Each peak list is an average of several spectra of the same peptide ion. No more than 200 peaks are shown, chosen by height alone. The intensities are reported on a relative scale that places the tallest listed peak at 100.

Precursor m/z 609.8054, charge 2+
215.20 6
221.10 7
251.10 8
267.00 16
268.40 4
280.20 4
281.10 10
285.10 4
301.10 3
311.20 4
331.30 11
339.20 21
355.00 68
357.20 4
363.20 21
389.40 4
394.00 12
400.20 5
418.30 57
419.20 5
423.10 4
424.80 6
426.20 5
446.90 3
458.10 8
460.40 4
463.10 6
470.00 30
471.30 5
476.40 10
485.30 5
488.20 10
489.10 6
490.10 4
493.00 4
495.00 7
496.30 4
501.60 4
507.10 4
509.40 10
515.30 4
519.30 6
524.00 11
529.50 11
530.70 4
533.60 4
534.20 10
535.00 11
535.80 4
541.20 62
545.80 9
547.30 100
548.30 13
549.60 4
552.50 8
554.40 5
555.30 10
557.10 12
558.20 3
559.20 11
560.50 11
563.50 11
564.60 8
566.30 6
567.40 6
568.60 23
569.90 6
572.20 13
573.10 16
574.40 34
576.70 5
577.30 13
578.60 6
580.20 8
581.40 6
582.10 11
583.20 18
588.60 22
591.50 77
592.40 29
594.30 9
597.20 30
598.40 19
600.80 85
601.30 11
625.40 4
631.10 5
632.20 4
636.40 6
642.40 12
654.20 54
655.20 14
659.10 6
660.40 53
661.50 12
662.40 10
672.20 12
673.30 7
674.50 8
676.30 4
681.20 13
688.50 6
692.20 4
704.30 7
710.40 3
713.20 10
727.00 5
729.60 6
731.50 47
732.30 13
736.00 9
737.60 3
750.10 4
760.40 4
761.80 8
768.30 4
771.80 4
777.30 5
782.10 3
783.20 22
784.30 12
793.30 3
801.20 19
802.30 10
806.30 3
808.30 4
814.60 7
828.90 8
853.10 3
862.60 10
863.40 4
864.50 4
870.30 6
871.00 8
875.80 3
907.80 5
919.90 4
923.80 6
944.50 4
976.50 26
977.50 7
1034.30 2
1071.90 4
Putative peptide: EINMAIESPSK
Reliability: confident
Share of listed intensity explained: 32% | Source protein: HMG box-containing protein C28F2.11 (SPBC28F2.11, Q9USU7) | Residues: 63-73
Interpreted peaks: y3 at 331.30 | y4 at 418.30 | y5 at 547.30 | y6 at 660.40 | y7 at 731.50 | y8 at 862.60 | y9 at 976.50 | b3 at 357.20 | b4 at 488.20 | b5 at 559.20 | y4-H2O at 400.20 | y6-H2O at 642.40 | b3-H2O at 339.20 | b4-NH3 at 471.30 | b5-H2O at 541.20 | a2 at 215.20 | parent-H2O 2+ at 600.80 | y4 isotope at 419.20 | y5 isotope at 548.30 | y6 isotope at 661.50 | y8 isotope at 863.40 | y9 isotope at 977.50

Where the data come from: Taxonomy: Schizosaccharomyces pombe. Precursor fragmentation: CID. Fragment tolerance: 0.5 m/z.